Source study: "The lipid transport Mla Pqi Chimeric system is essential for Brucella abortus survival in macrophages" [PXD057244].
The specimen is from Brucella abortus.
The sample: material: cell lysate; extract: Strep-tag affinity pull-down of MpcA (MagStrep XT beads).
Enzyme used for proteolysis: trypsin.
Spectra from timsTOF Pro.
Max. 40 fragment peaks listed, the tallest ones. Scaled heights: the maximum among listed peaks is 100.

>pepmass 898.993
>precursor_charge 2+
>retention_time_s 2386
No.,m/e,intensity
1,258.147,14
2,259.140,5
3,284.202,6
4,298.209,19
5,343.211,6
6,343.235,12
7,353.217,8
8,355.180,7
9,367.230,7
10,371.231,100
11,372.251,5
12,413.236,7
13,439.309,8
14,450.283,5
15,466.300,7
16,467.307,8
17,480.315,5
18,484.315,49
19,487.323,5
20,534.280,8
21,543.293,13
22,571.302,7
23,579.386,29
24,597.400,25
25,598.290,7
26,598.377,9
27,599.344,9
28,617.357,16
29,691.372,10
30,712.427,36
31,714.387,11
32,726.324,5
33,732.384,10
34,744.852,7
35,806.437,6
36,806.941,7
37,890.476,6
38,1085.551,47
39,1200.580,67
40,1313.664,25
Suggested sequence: SVAIILDPANADGSVGAVK 0.90
Modified residues: none
Monoisotopic mass: 1795.9680 Da
Protein match: RbsB-2, ribose ABC transporter, periplasmic D-ribose-binding protein (rbsB-2, Q578Y0)
Protein positions: 83-101
Neutral mass: 1795.971 Da
Residues whose order the peaks leave open: S1-A3, P8-A11, G13-K19
Fragment assignments: 258.147 = b3+; 343.235 = a4+; 353.217 = b4-H2O+; 371.231 = b4+; 466.300 = b5-H2O+; 484.315 = b5+; 534.280 = y12-H2O++; 543.293 = y12++; 579.386 = b6-H2O+; 597.400 = b6+; 599.344 = y7-H2O+; 617.357 = y7+; 712.427 = b7+; 714.387 = y8-H2O+; 732.384 = y8+; 890.476 = precursor-NH3++; 1085.551 = y12+; 1200.580 = y13+; 1313.664 = y14+